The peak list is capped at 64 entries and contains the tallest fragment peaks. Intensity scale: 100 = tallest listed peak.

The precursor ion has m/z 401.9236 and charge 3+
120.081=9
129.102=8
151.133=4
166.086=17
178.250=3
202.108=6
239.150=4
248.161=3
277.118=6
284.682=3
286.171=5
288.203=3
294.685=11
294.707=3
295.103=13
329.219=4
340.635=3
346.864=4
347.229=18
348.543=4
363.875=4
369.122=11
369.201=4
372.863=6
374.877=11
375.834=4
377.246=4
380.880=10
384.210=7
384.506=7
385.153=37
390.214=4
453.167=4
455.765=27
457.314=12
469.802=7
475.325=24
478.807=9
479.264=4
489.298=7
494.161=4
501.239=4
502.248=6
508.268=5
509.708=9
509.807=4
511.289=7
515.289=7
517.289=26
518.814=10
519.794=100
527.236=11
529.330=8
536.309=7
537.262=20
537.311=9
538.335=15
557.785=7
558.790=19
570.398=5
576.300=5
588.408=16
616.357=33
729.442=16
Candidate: VRFNVLKVTK
P(correct): 0.99
Mods: none
Precursor error: -0.8 ppm
Share of listed intensity explained: 30%
Backbone bonds with an ion: 6 of 9
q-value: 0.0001
From protein: Small ribosomal subunit protein uS17 (RPS11, P62280)
Organism: Homo sapiens
Residues the ladder does not order: V1-N4
Ions assigned: 120.081 b2-17(2+); 129.102 y1-18; 239.150 b2-17; 248.161 y2; 294.707 y5(2+); 329.219 y3-18; 347.229 y3; 457.314 y4-18; 469.802 b8-18(2+); 475.325 y4; 478.807 b8(2+); 517.289 b4; 529.330 b9(2+); 570.398 y5-18; 588.408 y5; 616.357 b5; 729.442 b6

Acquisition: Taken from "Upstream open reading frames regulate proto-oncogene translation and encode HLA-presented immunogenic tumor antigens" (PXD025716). The sample originates from Homo sapiens. Sample conditions: material: CD34-enriched hematopoietic progenitor cells from mobilized blood; clinical group: benign (no hematological malignancy); extract: HLA class I peptides (W6/32 immunoaffinity); method: nano-LC-MS/MS, Orbitrap Fusion Lumos, CID, positive. The analysis was done without digesting the sample with a protease. Fragmented using CID.